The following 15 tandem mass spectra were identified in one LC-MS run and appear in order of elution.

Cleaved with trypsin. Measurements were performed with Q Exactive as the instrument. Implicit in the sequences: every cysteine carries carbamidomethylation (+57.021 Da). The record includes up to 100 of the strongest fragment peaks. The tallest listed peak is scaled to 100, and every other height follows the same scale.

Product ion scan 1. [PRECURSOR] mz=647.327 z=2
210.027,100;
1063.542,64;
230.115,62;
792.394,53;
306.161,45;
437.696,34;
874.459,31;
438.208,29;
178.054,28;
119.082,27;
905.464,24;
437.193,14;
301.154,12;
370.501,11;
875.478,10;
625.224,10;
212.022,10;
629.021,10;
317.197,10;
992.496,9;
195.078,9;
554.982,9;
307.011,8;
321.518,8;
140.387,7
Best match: TQASISTTADAAR picked at isotope +1
Estimated probability: 90%
Chemical formula: C51H89N17O22
Neutral mass: 1292.639 Da (M+1 peak)
Order taken from the database: T1-Q2, S6-D10, A11-R13
What each peak is: 317.197 y3, 792.394 y8, 905.464 y9, 992.496 y10, 1063.542 y11, 230.115 b2, 301.154 b3

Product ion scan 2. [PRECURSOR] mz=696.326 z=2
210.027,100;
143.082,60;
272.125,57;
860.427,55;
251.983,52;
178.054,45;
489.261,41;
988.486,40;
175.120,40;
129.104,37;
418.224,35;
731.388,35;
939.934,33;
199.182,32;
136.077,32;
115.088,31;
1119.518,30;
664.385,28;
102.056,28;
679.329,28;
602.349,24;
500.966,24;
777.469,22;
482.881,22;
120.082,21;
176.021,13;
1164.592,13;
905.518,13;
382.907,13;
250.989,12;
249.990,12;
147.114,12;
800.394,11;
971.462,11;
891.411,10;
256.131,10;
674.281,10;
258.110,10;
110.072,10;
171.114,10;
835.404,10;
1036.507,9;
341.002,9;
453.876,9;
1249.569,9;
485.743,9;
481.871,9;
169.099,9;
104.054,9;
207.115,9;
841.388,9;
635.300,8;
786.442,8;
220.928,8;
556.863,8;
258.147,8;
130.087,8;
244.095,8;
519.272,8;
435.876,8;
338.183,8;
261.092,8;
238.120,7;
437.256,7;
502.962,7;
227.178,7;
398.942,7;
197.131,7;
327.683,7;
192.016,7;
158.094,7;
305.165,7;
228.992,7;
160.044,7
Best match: AAEMQEEIAGWR picked at isotope +1
Estimated probability: 99%
Chemical formula: C59H91N17O20S
Neutral mass: 1390.637 Da (M+1 peak)
Order taken from the database: G10-W11
What each peak is: 175.120 y1, 418.224 y3, 489.261 y4, 602.349 y5, 731.388 y6, 860.427 y7, 988.486 y8, 1119.518 y9, 143.082 b2, 272.125 b3, 158.094 y1-NH3, 971.462 y8-NH3, 485.743 y8-H2O^2, 115.088 a2, 102.056 immonium E, 104.054 immonium M

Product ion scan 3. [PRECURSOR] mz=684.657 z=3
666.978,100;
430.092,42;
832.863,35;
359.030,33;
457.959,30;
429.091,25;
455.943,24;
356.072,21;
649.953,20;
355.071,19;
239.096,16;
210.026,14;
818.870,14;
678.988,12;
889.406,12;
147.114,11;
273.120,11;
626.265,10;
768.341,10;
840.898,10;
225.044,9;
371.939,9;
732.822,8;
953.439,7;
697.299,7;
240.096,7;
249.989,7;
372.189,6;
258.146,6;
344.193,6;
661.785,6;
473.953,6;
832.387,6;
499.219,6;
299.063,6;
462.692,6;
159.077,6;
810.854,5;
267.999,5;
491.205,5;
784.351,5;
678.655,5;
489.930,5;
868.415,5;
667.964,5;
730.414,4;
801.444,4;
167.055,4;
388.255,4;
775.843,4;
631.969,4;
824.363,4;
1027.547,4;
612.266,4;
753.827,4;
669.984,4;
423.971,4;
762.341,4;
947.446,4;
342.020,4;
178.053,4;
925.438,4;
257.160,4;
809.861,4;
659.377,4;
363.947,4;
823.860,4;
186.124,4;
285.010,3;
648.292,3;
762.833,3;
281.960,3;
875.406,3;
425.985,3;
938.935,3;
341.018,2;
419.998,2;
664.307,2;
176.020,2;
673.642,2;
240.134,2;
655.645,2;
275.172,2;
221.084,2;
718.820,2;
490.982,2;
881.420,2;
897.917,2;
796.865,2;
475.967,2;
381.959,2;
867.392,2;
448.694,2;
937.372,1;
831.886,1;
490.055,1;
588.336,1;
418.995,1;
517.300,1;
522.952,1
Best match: SANVINGTETPEAAAAELQK with a calcium ion in place of two protons (+37.947 Da) (unlocalised)
Estimated probability: 90%
Neutral mass: 2050.949 Da
What each peak is: 147.114 y1, 275.172 y2, 388.255 y3, 517.300 y4, 588.336 y5, 659.377 y6, 730.414 y7, 801.444 y8, 1027.547 y10, 648.292 y12^2, 784.351 y15^2, 840.898 y16^2, 947.446 y18^2, 631.969 y18^3, 655.645 y19^3, 159.077 b2, 273.120 b3, 372.189 b4, 257.160 y2-H2O, 258.146 y2-NH3, 718.820 y14-NH3^2, 775.843 y15-NH3^2, 831.886 y16-H2O^2, 832.387 y16-NH3^2, 881.420 y17-H2O^2, 938.935 y18-NH3^2, 344.193 a4, 678.655 prec-H2O^3, 678.988 prec-NH3^3

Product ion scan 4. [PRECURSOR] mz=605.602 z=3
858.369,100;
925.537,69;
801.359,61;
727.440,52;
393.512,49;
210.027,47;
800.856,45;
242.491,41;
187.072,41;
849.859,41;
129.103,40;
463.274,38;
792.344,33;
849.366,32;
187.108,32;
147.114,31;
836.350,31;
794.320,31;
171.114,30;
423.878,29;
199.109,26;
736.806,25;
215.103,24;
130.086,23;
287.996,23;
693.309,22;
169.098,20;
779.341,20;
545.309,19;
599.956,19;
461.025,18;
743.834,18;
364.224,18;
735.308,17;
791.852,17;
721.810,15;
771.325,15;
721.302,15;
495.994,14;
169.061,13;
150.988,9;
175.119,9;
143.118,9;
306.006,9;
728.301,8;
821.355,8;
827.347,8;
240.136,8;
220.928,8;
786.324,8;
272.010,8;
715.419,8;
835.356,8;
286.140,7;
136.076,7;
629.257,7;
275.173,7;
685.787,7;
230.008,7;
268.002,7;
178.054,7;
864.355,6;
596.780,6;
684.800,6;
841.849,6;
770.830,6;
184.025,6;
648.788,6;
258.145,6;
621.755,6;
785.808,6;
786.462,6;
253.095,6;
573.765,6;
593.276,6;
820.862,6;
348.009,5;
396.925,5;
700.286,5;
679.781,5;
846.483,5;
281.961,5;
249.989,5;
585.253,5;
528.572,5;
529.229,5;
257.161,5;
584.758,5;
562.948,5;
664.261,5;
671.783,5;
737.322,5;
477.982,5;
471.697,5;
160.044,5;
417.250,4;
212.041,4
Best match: VDNTAEETMAGIGAAAQK and a calcium ion in place of two protons (+37.947 Da), position not fixed by the fragments
Estimated probability: 90%
Neutral mass: 1813.784 Da
What each peak is: 147.114 y1, 275.173 y2, 417.250 y4, 545.309 y6, 715.419 y8, 786.462 y9, 593.276 y12^2, 693.309 y14^2, 743.834 y15^2, 800.856 y16^2, 858.369 y17^2, 215.103 b2, 129.103 y1-H2O, 130.086 y1-NH3, 257.161 y2-H2O, 258.145 y2-NH3, 584.758 y12-NH3^2, 648.788 y13-H2O^2, 684.800 y14-NH3^2, 791.852 y16-H2O^2, 792.344 y16-NH3^2, 849.366 y17-H2O^2, 849.859 y17-NH3^2, 187.108 a2, 801.359 y16^2 isotope

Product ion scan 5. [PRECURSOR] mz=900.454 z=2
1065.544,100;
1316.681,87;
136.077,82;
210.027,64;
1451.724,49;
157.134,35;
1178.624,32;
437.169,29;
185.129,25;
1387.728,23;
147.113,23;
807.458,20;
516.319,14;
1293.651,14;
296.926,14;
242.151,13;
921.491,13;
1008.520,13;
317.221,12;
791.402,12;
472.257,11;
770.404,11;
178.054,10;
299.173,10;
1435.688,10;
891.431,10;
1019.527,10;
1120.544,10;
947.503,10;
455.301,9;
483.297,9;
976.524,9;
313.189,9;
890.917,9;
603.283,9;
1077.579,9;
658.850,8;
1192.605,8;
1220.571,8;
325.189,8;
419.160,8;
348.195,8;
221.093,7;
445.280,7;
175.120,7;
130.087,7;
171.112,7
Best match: ALYGTDLGSNYQAQGLK picked at isotope +1
Estimated probability: 99%
Chemical formula: C79H123N21O27
Neutral mass: 1798.893 Da (M+1 peak)
Order taken from the database: A1-L2, G4-T5, N10-Q12, G15-L16
What each peak is: 147.113 y1, 317.221 y3, 445.280 y4, 516.319 y5, 921.491 y8, 1008.520 y9, 1065.544 y10, 1178.624 y11, 1293.651 y12, 1451.724 y14, 185.129 b2, 348.195 b3, 791.402 b8, 130.087 y1-NH3, 603.283 b6-H2O, 157.134 a2, 171.112 int. LG, 221.093 int. YG, 299.173 int. QGL, 437.169 int. YGTD, 136.077 immonium Y

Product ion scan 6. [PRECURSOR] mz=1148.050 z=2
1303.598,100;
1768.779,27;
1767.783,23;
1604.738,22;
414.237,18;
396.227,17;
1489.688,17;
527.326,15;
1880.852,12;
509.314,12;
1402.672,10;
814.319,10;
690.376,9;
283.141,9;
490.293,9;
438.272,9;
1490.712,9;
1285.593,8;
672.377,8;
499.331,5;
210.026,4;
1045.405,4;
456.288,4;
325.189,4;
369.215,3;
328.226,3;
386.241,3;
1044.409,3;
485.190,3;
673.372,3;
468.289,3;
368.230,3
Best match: AGATLLYDSVPEEEEAETELK picked at isotope +1
Estimated probability: 90%
Chemical formula: C99H156N22O40
Neutral mass: 2294.085 Da (M+1 peak)
Order taken from the database: A1-L5, P11-E15, A16-E17, T18-K21
What each peak is: 490.293 y4, 1303.598 y11, 1402.672 y12, 1489.688 y13, 1767.783 y15, 1880.852 y16, 414.237 b5, 527.326 b6, 690.376 b7, 1604.738 b15, 1285.593 y11-H2O, 283.141 b4-H2O, 396.227 b5-H2O, 509.314 b6-H2O, 672.377 b7-H2O, 386.241 a5, 328.226 int. TLL, 485.190 int. PEEE, 1768.779 y15 isotope

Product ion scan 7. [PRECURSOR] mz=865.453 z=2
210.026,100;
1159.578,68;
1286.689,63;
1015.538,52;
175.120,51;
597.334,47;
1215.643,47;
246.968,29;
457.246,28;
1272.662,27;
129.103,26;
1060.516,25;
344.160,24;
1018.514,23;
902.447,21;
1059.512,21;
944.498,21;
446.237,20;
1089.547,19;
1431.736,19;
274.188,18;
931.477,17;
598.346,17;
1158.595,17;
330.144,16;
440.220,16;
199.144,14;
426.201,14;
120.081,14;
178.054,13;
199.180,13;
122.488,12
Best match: TGGNIASILSSMPPEVR picked at isotope +1
Estimated probability: 99%
Chemical formula: C73H125N21O25S
Neutral mass: 1728.891 Da (M+1 peak)
Order taken from the database: T1-N4, S7-I8, S10-M12, P13-E15
What each peak is: 175.120 y1, 274.188 y2, 597.334 y5, 902.447 y8, 1015.538 y9, 1215.643 y11, 1286.689 y12, 330.144 b4, 426.201 b5-NH3

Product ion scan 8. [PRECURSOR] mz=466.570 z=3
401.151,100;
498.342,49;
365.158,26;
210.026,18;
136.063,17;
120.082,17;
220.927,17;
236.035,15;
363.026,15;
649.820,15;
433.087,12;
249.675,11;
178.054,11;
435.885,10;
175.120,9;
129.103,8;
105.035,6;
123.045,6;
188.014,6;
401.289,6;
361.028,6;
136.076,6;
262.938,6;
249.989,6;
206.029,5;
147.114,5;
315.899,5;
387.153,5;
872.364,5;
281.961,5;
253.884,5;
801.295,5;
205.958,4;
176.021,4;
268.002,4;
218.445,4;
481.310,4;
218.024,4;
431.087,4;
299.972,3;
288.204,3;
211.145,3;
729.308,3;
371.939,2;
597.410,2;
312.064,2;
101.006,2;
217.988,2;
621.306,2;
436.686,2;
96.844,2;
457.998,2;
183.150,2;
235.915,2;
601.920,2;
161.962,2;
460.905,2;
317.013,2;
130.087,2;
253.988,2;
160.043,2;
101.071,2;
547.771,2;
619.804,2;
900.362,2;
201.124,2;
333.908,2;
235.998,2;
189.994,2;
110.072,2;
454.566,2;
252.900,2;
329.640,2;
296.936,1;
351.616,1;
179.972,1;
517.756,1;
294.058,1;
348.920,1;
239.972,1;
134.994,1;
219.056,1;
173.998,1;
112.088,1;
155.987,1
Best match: VGFVGGMDVPLIR and a calcium ion in place of two protons (+37.947 Da), position not fixed by the fragments
Estimated probability: 90%
Neutral mass: 1396.688 Da
What each peak is: 175.120 y1, 288.204 y2, 401.289 y3, 498.342 y4, 249.675 y4^2, 597.410 y5, 547.771 y10^2, 621.306 y11^2, 649.820 y12^2, 801.295 b8, 900.362 b9, 481.310 y4-NH3, 129.103 a2, 872.364 a9, 112.088 immonium R-NH3, 120.082 immonium F

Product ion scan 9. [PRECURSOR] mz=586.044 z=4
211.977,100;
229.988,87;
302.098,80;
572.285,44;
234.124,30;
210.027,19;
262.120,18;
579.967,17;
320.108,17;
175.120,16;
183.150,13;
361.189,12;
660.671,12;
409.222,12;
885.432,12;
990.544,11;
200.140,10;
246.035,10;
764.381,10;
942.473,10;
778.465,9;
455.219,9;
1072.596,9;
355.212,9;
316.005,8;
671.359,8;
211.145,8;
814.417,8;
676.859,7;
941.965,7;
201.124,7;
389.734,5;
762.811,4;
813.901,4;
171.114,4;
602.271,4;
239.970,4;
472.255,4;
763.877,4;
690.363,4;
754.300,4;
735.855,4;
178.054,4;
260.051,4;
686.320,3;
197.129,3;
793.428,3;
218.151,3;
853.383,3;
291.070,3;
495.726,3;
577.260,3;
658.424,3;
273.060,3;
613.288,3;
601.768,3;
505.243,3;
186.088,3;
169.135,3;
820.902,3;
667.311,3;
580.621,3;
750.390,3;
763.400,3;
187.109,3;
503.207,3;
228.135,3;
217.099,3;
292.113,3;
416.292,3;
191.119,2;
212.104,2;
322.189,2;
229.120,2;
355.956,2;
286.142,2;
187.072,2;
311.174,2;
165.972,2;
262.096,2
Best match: NFVPLEDFGGHHPDPNLVHAK picked at isotope +1
Estimated probability: 99%
Chemical formula: C107H154N30O30
Neutral mass: 2340.147 Da (M+1 peak)
Order taken from the database: N1-F2, F8-H12, P13-D14, P15-V18, A20-K21
What each peak is: 218.151 y2, 355.212 y3, 778.465 y7, 389.734 y7^2, 990.544 y9, 763.400 y14^2, 820.902 y15^2, 885.432 y16^2, 941.965 y17^2, 660.671 y18^3, 262.120 b2, 361.189 b3, 200.140 y2-H2O, 201.124 y2-NH3, 667.311 b12-NH3^2, 234.124 a2, 942.473 y17^2 isotope

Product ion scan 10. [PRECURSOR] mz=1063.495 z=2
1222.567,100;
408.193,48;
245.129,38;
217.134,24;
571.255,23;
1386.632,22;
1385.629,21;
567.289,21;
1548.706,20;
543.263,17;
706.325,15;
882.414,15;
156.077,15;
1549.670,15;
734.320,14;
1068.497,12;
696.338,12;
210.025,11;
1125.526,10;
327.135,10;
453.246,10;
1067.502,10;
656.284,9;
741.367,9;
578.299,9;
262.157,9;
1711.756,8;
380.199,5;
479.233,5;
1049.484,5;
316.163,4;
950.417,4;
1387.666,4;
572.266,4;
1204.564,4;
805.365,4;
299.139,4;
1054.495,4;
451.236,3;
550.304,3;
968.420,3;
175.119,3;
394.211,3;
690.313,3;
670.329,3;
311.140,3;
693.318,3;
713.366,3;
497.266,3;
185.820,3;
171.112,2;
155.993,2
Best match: VAPFYYYPGWWEGGPTVH
Estimated probability: 99%
Chemical formula: C107H132N22O25
Neutral mass: 2124.975 Da
Termini: one end was not made by the enzyme
Order taken from the database: V1-A2, P3-F4, P15-V17
What each peak is: 156.077 y1, 453.246 y4, 567.289 y6, 696.338 y7, 882.414 y8, 1068.497 y9, 1125.526 y10, 1222.567 y11, 1385.629 y12, 693.318 y12^2, 1548.706 y13, 1711.756 y14, 171.112 b2, 578.299 b5, 741.367 b6, 1204.564 y11-H2O, 550.304 a5, 713.366 a6, 1054.495 prec-H2O^2, 217.134 int. PF-CO, 245.129 int. PF, 299.139 int. YY-CO, 311.140 int. FY, 327.135 int. YY, 408.193 int. PFY, 479.233 int. APFY, 571.255 int. PFYY, 656.284 int. PGWWE, 734.320 int. PFYYY, 1386.632 y12 isotope

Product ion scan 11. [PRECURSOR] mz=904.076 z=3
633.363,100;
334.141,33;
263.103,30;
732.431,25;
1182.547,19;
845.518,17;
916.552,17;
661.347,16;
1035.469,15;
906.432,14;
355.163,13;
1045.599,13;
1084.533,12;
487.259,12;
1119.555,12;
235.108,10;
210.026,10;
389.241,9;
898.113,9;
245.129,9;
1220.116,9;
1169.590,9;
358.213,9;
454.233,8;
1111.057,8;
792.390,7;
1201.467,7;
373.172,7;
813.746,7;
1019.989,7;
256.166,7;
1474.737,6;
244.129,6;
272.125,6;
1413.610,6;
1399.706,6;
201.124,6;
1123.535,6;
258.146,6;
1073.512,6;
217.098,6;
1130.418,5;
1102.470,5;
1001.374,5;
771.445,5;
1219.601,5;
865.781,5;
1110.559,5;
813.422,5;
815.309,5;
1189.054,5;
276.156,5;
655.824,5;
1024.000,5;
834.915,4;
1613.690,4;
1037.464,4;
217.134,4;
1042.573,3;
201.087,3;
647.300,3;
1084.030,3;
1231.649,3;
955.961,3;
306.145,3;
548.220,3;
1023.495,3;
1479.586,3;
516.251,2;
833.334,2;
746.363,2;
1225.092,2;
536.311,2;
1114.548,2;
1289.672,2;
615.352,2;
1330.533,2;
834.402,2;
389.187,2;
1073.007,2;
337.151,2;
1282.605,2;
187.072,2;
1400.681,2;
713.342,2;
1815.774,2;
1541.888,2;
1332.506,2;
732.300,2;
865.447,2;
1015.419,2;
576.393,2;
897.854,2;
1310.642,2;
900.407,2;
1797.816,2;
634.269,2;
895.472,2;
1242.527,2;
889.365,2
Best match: FDAMTVGNHEFDDGEEALVPFLEK
Estimated probability: 90%
Chemical formula: C121H176N28O41S
Neutral mass: 2709.206 Da
Order taken from the database: F1-D2, V6-E10, F11-D13, G14-E15, E23-K24
What each peak is: 276.156 y2, 389.241 y3, 536.311 y4, 633.363 y5, 732.431 y6, 845.518 y7, 916.552 y8, 1045.599 y9, 1231.649 y11, 1073.007 y19^2, 1123.535 y20^2, 1189.054 y21^2, 263.103 b2, 334.141 b3, 1102.470 b10, 1479.586 b13, 833.334 b15^2, 897.854 b16^2, 258.146 y2-H2O, 615.352 y5-H2O, 1114.548 y20-H2O^2, 548.220 b5-H2O, 235.108 a2, 306.145 a3, 187.072 int. DA, 201.087 int. EA, 201.124 int. TV, 217.134 int. PF-CO, 245.129 int. PF, 358.213 int. PFL, 389.187 int. MTVG, 487.259 int. PFLE

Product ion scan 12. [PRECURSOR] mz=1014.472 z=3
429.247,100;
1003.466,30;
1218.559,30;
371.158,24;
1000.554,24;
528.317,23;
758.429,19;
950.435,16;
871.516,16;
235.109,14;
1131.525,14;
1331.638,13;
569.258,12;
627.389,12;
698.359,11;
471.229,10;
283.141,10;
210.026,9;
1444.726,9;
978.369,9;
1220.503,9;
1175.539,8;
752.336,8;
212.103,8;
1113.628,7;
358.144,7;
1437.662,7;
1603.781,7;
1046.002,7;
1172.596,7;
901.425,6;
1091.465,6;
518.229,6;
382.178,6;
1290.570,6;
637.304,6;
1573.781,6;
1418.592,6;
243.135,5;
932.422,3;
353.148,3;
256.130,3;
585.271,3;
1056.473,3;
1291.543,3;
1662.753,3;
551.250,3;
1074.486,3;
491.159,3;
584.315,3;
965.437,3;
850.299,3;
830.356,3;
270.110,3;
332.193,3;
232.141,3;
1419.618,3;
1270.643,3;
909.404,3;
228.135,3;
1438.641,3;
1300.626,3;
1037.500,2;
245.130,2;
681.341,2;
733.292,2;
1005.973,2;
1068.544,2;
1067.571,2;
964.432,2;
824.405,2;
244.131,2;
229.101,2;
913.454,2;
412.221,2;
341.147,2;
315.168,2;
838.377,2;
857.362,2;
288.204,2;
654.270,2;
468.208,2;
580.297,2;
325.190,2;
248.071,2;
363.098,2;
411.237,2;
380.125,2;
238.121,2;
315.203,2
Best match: SFFPASDPTPGDAFSCDQIELMVVPNAK picked at isotope +1
Estimated probability: 99%
Chemical formula: C135H202N32O44S2
Neutral mass: 3040.394 Da (M+1 peak)
Order taken from the database: S1-F2, P4-S6, P8-T9, P10-A13, S15-Q18, N26-K28
What each peak is: 332.193 y3, 429.247 y4, 528.317 y5, 627.389 y6, 758.429 y7, 871.516 y8, 1000.554 y9, 1113.628 y10, 1603.781 y14, 1046.002 y19^2, 235.109 b2, 382.178 b3, 637.304 b6, 752.336 b7, 950.435 b9, 1290.570 b13, 1437.662 b14, 315.168 y3-NH3, 411.237 y4-H2O, 412.221 y4-NH3, 1037.500 y19-NH3^2, 932.422 b9-H2O, 1419.618 b14-H2O, 212.103 int. PN, 238.121 int. PAS-H2O, 243.135 int. IE, 245.130 int. FP, 248.071 int. SC, 256.130 int. PAS, 270.110 int. PGD, 283.141 int. PNA, 341.147 int. PGDA, 363.098 int. SCD, 371.158 int. PASD, 468.208 int. PASDP, 491.159 int. SCDQ, 569.258 int. PASDPT

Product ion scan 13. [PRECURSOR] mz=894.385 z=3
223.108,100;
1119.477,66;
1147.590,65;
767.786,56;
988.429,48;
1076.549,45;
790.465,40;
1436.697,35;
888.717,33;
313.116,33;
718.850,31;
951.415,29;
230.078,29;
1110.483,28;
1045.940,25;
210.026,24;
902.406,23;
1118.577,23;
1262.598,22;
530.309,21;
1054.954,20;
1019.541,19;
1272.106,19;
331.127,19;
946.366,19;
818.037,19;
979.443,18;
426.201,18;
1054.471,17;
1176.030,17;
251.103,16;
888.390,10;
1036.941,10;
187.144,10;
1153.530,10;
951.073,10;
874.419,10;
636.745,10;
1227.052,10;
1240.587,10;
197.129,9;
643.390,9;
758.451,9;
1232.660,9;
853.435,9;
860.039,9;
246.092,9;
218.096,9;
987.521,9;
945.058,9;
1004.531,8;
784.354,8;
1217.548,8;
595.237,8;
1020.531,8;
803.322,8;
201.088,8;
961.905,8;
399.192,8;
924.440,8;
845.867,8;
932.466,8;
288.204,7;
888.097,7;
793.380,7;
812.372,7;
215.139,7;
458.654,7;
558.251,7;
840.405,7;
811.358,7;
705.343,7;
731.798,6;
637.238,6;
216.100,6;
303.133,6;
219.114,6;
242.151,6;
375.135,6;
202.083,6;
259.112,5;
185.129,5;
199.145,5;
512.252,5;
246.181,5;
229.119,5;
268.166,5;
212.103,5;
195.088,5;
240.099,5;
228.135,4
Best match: NDTLFDGDLGGEFDAGGGDFINQIR with a calcium ion in place of two protons (+37.947 Da) (unlocalised)
Estimated probability: 90%
Neutral mass: 2680.133 Da
What each peak is: 288.204 y2, 530.309 y4, 643.390 y5, 790.465 y6, 1019.541 y9, 1076.549 y10, 1147.590 y11, 1262.598 y12, 705.343 y13^2, 845.867 y16^2, 902.406 y17^2, 988.429 y19^2, 1045.940 y20^2, 1119.477 y21^2, 1176.030 y22^2, 784.354 y22^3, 818.037 y23^3, 230.078 b2, 331.127 b3, 951.415 y18-NH3^2, 1036.941 y20-H2O^2, 1110.483 y21-H2O^2, 1217.548 y23-H2O^2, 313.116 b3-H2O, 426.201 b4-H2O, 202.083 a2, 303.133 a3, 888.390 prec-H2O^3, 888.717 prec-NH3^3, 187.144 int. TL-CO, 197.129 int. TL-H2O, 215.139 int. TL, 228.135 int. IN, 229.119 int. DL, 242.151 int. QI

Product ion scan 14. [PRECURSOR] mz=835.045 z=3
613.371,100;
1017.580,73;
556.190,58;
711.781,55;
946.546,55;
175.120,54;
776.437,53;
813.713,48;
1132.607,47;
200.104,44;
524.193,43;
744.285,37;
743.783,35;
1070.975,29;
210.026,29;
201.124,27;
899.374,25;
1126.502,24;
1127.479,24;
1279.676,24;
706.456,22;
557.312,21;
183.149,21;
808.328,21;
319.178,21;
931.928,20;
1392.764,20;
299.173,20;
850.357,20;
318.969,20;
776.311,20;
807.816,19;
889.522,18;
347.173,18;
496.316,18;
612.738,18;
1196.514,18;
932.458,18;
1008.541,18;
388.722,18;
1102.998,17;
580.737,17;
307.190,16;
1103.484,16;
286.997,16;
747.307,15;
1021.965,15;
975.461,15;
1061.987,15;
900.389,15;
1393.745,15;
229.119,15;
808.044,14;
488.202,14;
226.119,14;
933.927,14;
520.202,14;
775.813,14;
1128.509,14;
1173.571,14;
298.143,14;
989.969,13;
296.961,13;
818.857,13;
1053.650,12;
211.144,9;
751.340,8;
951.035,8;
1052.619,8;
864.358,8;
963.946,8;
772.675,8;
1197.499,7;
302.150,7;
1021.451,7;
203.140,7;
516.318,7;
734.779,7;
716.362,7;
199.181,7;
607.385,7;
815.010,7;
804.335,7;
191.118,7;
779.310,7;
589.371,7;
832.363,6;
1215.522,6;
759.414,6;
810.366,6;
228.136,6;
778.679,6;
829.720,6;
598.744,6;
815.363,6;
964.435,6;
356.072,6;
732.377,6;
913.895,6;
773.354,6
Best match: GLQYDSM(+15.99)FDLFDAGIYPLVER with a calcium ion in place of two protons (+37.947 Da); the site is not settled
Estimated probability: 90%
Neutral mass: 2502.113 Da
What each peak is: 175.120 y1, 516.318 y4, 613.371 y5, 307.190 y5^2, 776.437 y6, 388.722 y6^2, 889.522 y7, 946.546 y8, 1017.580 y9, 1132.607 y10, 1279.676 y11, 1392.764 y12, 963.946 y16^2, 1021.451 y17^2, 1102.998 y18^2, 299.173 b3, 759.414 y6-NH3, 813.713 prec-CH4SO^3

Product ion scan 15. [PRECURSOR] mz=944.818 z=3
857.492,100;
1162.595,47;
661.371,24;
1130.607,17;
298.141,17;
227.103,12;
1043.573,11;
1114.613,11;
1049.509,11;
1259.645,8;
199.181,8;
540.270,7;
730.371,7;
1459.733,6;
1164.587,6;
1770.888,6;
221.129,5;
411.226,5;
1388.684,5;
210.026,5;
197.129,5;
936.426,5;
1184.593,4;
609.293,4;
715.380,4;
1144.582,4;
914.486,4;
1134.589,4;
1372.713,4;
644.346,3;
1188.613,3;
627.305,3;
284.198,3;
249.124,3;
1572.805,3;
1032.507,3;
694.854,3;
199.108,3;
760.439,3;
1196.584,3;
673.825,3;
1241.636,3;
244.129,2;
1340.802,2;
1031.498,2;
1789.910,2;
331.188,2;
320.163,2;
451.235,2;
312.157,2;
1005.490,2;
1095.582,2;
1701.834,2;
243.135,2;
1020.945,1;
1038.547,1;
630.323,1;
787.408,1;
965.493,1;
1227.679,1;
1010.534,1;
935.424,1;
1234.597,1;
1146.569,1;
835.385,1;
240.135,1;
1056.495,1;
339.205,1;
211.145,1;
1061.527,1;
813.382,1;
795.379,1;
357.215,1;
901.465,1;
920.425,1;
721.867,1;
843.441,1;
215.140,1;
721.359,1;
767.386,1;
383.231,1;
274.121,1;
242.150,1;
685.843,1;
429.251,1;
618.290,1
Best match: TFAYTNHTLLPEALESWPVPLFER picked at isotope +1
Estimated probability: 99%
Chemical formula: C134H195N31O37
Neutral mass: 2831.432 Da (M+1 peak)
Order taken from the database: T1-F2, Y4-H7, F22-R24
What each peak is: 451.235 y3, 661.371 y5, 331.188 y5^2, 760.439 y6, 857.492 y7, 429.251 y7^2, 1043.573 y8, 1130.607 y9, 1372.713 y11, 249.124 b2, 320.163 b3, 835.385 b7, 936.426 b8, 1049.509 b9, 1162.595 b10, 1259.645 b11, 630.323 b11^2, 1388.684 b12, 694.854 b12^2, 1459.733 b13, 730.371 b13^2, 1572.805 b14, 1701.834 b15, 1134.589 b20^2, 644.346 y5-NH3, 1031.498 b9-H2O, 1144.582 b10-H2O, 1241.636 b11-H2O, 685.843 b12-H2O^2, 721.359 b13-H2O^2, 721.867 b13-NH3^2, 1770.888 b16-H2O, 221.129 a2, 197.129 int. PV, 199.108 int. PE-CO, 211.145 int. LP, 215.140 int. TL, 227.103 int. PE, 243.135 int. LE, 274.121 int. SW, 298.141 int. PEA, 411.226 int. LPEA, 540.270 int. PEALE, 627.305 int. PEALES, 1032.507 b9-H2O isotope